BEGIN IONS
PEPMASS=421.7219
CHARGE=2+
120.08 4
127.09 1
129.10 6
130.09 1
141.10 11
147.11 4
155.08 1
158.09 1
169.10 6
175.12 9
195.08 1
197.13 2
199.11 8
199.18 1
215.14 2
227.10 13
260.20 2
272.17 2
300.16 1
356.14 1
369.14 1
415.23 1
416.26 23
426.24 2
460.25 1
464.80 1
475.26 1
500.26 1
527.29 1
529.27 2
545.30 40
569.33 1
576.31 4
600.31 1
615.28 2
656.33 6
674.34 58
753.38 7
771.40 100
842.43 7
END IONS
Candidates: {"APEEGALR": "firm, 99%"}
Modified residues: none | Monoisotopic mass: 841.4294 Da | Bonds covered: 5 of 7 | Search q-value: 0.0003 | Measured neutral mass: 841.429 Da
Assignments:
- a2, 141.10
- y1-NH3, 158.09
- b2, 169.10
- y1, 175.12
- internal PE-CO, 199.11
- internal PE, 227.10
- internal PEE, 356.14
- y4, 416.26
- y5-H2O, 527.29
- y5, 545.30
- y6-H2O, 656.33
- y6, 674.34
- y7-H2O, 753.38
- y7, 771.40
- precursor, 842.43

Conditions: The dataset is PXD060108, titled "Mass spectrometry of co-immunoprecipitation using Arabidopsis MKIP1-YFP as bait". Taxonomy: Arabidopsis thaliana. Conditions of this sample: strain: Col-0; extract: anti-YFP co-immunoprecipitate. Protease for the digest: trypsin. Measured on Q Exactive. Note that fragments of known charge are reported as if singly charged.